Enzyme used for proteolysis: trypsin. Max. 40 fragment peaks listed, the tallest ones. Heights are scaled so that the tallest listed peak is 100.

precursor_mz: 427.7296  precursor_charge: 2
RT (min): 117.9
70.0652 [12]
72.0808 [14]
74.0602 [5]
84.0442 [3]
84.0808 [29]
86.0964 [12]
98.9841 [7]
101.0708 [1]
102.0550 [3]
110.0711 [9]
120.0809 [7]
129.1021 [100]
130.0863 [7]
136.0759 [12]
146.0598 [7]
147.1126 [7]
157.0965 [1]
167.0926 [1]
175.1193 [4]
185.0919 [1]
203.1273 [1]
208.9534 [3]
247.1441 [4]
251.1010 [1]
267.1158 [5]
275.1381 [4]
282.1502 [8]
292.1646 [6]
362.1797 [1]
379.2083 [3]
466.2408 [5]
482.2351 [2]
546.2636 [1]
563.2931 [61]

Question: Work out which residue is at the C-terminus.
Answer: It is arginine (R).

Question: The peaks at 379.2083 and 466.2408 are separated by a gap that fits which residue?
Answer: Gap: 87.0325 | Match: serine (S) | Residue mass: 87.0320

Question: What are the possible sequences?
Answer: YKPSFGR (confidence 95%)

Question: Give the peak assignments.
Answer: 70.0652 (imm. P), 84.0808 (imm. K-NH3), 120.0809 (imm. F), 136.0759 (imm. Y), 175.1193 (y1), 275.1381 (b2-NH3), 282.1502 (y5(2+)), 292.1646 (b2), 362.1797 (y3-NH3), 379.2083 (y3), 466.2408 (y4), 546.2636 (y5-NH3), 563.2931 (y5)

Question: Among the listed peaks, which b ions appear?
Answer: b2.